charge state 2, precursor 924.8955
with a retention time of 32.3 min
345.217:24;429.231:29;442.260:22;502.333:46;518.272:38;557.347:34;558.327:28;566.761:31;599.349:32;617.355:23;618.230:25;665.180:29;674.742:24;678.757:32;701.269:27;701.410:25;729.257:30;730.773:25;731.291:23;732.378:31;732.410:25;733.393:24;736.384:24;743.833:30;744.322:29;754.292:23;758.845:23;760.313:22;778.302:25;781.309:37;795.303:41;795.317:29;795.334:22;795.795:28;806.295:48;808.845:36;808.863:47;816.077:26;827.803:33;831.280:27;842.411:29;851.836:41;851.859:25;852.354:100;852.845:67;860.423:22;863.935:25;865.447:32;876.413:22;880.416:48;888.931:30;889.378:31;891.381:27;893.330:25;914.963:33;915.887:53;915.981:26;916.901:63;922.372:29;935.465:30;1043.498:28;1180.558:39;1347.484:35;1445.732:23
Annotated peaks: 617.355 -> y5, 732.378 -> y6, 1043.498 -> y9, 1180.558 -> y10, 806.295 -> b6, 893.330 -> b7, 1347.484 -> b11, 730.773 -> b12²⁺, 795.303 -> b13²⁺, 851.836 -> b14²⁺, 599.349 -> y5-H2O, 778.302 -> a6, 915.887 -> p-H2O²⁺
Assignment: FSEMC(pam)HSSHDDLEIK
ID confidence: very strong
Chemical formula: C77H117N21O28S2
Monoisotopic mass: 1847.7818 Da
Mass error: -2.9 ppm
Intensity explained: 22%
Bond coverage: 9 of 14
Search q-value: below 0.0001
Source protein: Protein EFR3 homolog B (EFR3B, Q9Y2G0)
Residues: 146-160
Organism: Homo sapiens
Measured neutral mass: 1847.776 Da
Order not fixed by the main ion series: F1-C5, S8-H9

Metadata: Taxon: Homo sapiens. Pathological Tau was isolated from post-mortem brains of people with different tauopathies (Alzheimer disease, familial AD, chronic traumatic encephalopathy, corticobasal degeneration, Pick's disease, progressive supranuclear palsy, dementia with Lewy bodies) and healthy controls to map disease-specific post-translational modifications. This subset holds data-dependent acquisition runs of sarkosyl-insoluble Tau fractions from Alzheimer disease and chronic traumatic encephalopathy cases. The sample: material: cerebral cortex; clinical group: chronic traumatic encephalopathy; extract: sarkosyl-insoluble fraction. Protein digestion was performed with trypsin. Analysis was carried out on timsTOF Pro.